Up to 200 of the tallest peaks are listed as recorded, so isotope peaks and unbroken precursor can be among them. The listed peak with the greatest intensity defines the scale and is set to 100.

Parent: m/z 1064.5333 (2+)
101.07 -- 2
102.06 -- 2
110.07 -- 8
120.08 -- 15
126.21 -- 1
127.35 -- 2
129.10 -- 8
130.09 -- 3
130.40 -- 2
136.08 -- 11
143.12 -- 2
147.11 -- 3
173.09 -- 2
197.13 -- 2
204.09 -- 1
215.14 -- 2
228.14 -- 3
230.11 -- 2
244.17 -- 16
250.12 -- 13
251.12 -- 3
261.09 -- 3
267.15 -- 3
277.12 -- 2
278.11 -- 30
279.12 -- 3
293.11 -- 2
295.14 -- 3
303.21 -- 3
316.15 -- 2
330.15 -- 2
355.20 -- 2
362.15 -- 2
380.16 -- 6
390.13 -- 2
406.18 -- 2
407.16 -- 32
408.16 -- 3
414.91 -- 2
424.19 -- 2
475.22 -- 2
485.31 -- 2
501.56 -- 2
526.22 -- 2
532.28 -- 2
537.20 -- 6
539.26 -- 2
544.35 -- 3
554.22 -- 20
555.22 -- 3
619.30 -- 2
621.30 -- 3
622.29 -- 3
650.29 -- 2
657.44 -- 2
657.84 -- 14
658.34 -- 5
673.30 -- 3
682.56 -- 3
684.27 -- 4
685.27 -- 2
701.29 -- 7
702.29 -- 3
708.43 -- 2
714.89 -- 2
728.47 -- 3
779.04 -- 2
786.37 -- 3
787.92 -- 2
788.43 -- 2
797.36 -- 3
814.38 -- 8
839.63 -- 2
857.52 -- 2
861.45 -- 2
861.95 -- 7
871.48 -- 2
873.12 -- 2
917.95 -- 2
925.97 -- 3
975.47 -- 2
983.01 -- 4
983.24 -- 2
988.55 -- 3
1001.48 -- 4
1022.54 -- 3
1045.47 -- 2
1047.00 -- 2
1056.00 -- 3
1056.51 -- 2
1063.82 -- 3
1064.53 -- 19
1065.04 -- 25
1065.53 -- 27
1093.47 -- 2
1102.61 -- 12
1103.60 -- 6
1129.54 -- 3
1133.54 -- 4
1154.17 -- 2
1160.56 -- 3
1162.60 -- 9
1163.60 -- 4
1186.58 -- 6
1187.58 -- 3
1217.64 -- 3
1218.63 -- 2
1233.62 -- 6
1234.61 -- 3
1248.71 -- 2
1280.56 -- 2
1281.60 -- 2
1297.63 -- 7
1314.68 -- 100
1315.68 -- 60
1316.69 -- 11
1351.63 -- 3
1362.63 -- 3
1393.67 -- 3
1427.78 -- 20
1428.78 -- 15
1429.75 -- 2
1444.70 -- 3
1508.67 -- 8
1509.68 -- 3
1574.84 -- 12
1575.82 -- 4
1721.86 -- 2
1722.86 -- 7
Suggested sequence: NYEFFLPDNMEALQIRK - very strong
Modified residues: none | Theoretical neutral mass: 2127.0459 Da | Explained intensity: 70% | Bond coverage: 14 of 16 | Protein match: 6-phosphofructo-2-kinase/fructose-2,6-bisphosphatase 1 (PFKFB1, P16118) | Position in protein: 90-106 | Protein's organism: Homo sapiens
Fragment ions: 101.07 imm Q; 102.06 imm E; 120.08 imm F; 129.10 y1-H2O; 130.09 y1-NH3; 136.08 imm Y; 147.11 y1; 250.12 a2; 251.12 a2 M+1; 261.09 b2-NH3; 267.15 int(FF-CO); 277.12 int(EF); 278.11 b2; 279.12 b2 M+1; 293.11 int(YE); 295.14 int(FF); 303.21 y2; 390.13 b3-NH3; 406.18 int(EFF-H2O); 407.16 b3; 408.16 b3 M+1; 424.19 int(EFF); 537.20 b4-NH3; 544.35 y4; 554.22 b4; 555.22 b4 M+1; 657.44 y5; 657.84 y11²⁺; 658.34 y11²⁺ M+1; 673.30 a5; 684.27 b5-NH3; 685.27 b5-NH3 M+1; 701.29 b5; 702.29 b5 M+1; 728.47 y6; 787.92 y13²⁺; 788.43 y13²⁺ M+1; 797.36 b6-NH3; 814.38 b6; 857.52 y7; 861.45 y14²⁺; 925.97 y15²⁺; 988.55 y8; 1056.00 prec-NH3²⁺; 1064.53 prec²⁺; 1065.04 prec²⁺ M+1; 1065.53 prec²⁺ M+2; 1102.61 y9; 1217.64 y10; 1314.68 y11; 1315.68 y11 M+1; 1316.69 y11 M+2; 1427.78 y12; 1428.78 y12 M+1; 1574.84 y13

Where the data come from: Organism: Homo sapiens. Sample details: method: Q Exactive, LC-MS/MS. Protein cleavage by trypsin. The spectra were recorded with HCD fragmentation.